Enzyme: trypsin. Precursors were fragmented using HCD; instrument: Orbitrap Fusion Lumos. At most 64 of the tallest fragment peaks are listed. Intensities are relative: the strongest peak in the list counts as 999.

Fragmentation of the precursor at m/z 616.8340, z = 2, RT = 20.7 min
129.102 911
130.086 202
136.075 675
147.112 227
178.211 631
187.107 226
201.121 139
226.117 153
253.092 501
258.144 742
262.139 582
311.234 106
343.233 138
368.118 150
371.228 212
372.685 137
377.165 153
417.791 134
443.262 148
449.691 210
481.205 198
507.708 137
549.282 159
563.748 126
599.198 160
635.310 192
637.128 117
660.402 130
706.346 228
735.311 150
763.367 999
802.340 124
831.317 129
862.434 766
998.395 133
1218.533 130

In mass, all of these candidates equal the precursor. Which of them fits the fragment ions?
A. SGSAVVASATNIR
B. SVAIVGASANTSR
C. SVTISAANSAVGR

The answer is B. Count the b and y ions that match: 0 for A, 7 for B and 1 for C.

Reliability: 0.99
Peak annotations: 187.107 -> b(2) | 258.144 -> b(3) | 343.233 -> a(4) | 371.228 -> b(4) | 635.310 -> y(6) | 706.346 -> y(7) | 763.367 -> y(8) | 862.434 -> y(9)